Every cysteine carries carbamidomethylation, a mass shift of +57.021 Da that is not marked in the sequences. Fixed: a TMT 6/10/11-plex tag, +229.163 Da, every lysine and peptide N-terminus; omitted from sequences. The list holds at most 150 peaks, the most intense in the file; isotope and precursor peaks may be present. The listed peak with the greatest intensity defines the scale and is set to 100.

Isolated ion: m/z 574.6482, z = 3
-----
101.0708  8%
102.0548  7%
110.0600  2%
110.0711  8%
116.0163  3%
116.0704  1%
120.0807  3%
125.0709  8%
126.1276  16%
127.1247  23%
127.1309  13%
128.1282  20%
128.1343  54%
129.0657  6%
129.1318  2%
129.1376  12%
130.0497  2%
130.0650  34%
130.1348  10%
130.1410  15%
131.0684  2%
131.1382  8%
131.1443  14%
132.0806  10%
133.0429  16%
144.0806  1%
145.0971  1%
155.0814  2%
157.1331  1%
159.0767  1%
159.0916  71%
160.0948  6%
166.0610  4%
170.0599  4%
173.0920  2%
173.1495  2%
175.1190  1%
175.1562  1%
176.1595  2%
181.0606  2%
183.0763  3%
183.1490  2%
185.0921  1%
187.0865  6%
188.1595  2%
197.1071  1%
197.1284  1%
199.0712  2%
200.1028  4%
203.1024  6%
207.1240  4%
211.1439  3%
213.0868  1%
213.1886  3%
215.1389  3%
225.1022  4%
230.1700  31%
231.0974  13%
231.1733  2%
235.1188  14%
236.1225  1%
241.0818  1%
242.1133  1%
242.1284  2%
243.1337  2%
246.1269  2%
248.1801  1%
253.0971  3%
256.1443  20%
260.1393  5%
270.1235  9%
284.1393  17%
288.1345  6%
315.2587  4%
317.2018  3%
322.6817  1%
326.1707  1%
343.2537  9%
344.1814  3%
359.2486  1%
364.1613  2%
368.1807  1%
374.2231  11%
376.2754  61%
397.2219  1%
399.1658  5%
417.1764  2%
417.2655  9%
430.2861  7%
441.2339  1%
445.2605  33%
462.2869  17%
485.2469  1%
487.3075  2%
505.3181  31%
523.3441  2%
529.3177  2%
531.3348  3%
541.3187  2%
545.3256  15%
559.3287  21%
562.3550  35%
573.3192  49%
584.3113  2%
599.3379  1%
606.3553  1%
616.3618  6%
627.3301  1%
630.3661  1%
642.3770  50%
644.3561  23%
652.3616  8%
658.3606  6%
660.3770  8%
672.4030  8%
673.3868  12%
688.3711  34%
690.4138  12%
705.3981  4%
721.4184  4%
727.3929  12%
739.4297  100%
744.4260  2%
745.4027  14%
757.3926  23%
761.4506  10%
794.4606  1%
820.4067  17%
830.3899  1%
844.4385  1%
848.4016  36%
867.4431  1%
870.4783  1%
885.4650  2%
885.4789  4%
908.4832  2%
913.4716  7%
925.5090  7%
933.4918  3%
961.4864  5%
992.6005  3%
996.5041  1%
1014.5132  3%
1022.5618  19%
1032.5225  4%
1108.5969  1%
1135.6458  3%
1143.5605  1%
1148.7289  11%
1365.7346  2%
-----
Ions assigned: 376.2754 is y1 +K, 562.3550 is y2 +W, 690.4138 is y3 +Q, 761.4506 is y4 +A, 343.2537 is b1 +I, 430.2861 is b2 +S, 559.3287 is b3 +E, 688.3711 is b4 +E, 848.4016 is b5 +C, 961.4864 is b6 +I, 1032.5225 is b7 +A, 359.2486 is y1-17, 545.3256 is y2-17, 672.4030 is y3-18, 673.3868 is y3-17, 744.4260 is y4-17, 541.3187 is b3-18, 830.3899 is b5-18, 1014.5132 is b7-18, 1143.5605 is b8-17, 315.2587 is a1, 531.3348 is a3, 660.3770 is a4, 820.4067 is a5, 933.4918 is a6, 101.0708 is immonium Q, 102.0548 is immonium E, 133.0429 is immonium C(cam), 159.0916 is immonium W, 230.1700 is whole tag, 126.1276 is reporter, 127.1247 is reporter, 127.1309 is reporter, 128.1282 is reporter, 128.1343 is reporter, 129.1318 is reporter, 129.1376 is reporter, 130.1348 is reporter, 130.1410 is reporter, 131.1382 is reporter, 131.1443 is reporter, 160.0948 is immonium W iso1, 231.1733 is whole tag iso1
Peptide candidates: {"ISEECIAQWK": "99%"}
Modifications: only the fixed ones
Matched intensity: 46%
Bonds covered: 9 of 9
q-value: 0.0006
From protein: Tyrosine--tRNA ligase, cytoplasmic (YARS1, P54577)
Residues: 497-506
Organism: Homo sapiens
Order not fixed by the main ion series: none

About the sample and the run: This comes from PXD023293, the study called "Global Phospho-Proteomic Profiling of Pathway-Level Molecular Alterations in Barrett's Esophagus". Sample origin: Homo sapiens. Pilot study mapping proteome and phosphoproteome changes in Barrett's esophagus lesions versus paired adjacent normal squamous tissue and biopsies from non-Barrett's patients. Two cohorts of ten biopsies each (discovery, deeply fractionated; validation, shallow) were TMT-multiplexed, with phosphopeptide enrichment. Experimental condition: material: esophageal biopsy; multiplexed: Barrett's esophagus, paired adjacent normal and non-Barrett's control biopsies. Peptides were generated by digestion with trypsin. Spectra were acquired on Q Exactive HF-X. Fragment peaks have been charge-reduced to 1+ wherever their charge could be determined.